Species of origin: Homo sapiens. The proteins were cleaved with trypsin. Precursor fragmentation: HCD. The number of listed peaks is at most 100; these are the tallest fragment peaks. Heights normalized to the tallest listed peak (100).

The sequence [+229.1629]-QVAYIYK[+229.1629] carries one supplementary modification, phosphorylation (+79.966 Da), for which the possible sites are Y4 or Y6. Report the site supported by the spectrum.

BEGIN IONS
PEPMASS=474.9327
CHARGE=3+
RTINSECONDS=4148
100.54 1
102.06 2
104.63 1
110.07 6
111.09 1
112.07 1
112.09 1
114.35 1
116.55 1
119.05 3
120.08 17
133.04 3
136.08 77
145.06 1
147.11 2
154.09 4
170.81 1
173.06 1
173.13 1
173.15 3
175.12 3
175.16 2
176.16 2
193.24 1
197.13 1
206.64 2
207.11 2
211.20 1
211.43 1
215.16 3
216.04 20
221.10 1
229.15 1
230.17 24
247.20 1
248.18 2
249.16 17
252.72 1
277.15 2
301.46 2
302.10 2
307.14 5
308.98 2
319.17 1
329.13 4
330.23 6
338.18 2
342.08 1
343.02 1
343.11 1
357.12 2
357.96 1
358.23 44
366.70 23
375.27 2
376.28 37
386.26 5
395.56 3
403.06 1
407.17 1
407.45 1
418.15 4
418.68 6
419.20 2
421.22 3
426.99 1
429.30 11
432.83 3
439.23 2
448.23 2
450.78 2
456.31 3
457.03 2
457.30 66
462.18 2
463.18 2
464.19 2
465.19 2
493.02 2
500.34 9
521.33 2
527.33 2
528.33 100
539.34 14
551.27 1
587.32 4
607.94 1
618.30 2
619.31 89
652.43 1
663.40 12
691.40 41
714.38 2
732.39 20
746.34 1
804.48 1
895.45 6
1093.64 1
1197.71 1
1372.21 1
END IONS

The site that agrees with y3^2 at 366.70, y2 at 619.31 and b4 at 691.40 is Y6 and not Y4. It sits on Y6: [+229.1629]-QVAYIY[+79.9663]K[+229.1629].

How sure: very high, 99%
What each peak is: y1 (376.28); y2 (619.31); y3 (732.39); y3^2 (366.70); y4 (895.45); y4^2 (448.23); b1 (358.23); b2 (457.30); b3 (528.33); b4 (691.40); b5 (804.48); y3-H2O (714.38); a1 (330.23); a2 (429.30); a3 (500.34); a4 (663.40); int. YI-CO (249.16); int. YI (277.15); int. IY[+79.9663]-CO (329.13); int. IY[+79.9663] (357.12); Y immonium (136.08); Y(ph) immonium (216.04); cleaved tag (230.17)